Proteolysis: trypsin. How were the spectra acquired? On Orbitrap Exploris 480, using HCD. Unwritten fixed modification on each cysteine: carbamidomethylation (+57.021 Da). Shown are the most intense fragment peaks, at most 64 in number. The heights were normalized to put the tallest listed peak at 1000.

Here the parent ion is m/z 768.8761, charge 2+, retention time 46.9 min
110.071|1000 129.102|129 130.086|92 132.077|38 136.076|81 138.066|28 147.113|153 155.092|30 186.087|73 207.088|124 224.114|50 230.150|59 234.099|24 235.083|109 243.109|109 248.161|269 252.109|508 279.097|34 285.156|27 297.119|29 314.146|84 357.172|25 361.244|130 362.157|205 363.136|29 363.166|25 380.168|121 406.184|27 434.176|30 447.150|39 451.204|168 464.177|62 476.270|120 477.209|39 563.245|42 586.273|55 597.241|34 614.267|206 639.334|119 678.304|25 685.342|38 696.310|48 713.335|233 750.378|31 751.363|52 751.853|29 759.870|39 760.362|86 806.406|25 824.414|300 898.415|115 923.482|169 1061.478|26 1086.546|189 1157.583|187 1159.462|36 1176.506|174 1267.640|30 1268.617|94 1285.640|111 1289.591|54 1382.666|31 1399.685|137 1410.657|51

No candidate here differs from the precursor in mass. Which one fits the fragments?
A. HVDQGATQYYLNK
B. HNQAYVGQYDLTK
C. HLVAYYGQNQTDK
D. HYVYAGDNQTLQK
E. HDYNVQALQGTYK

HNQAYVGQYDLTK, choice B.

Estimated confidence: 99%
Interpreted peaks:
m/z 110.071: imm H
m/z 252.109: b2
m/z 824.414: y7
m/z 248.161: y2
m/z 713.335: b6
m/z 614.267: b5
m/z 362.157: b3-18
m/z 1086.546: y9
m/z 1157.583: y10
m/z 1176.506: b10
m/z 923.482: y8
m/z 451.204: b4
m/z 147.113: y1
m/z 1399.685: y12
m/z 361.244: y3
m/z 129.102: y1-18
m/z 380.168: b3
m/z 476.270: y4
m/z 639.334: y5
m/z 898.415: b8
m/z 1285.640: y11
m/z 243.109: int. NQ
m/z 235.083: b2-17
m/z 1268.617: y11-17
m/z 130.086: y1-17
m/z 760.362: parent-17^2
m/z 314.146: int. NQA
m/z 136.076: imm Y
m/z 186.087: int. GQ
m/z 464.177: int. GQYD
m/z 230.150: y2-18
m/z 586.273: a5
m/z 1289.591: b11
m/z 224.114: a2
m/z 696.310: b6-17
m/z 759.870: parent-18^2
m/z 477.209: int. NQAY
m/z 685.342: a6
m/z 597.241: b5-17
m/z 279.097: int. YD
m/z 1382.666: y12-17
m/z 1267.640: y11-18
m/z 434.176: b4-17
m/z 285.156: int. VGQ
m/z 1061.478: b9
m/z 363.166: int. QAY
m/z 357.172: b6^2
m/z 806.406: y7-18
m/z 234.099: b2-18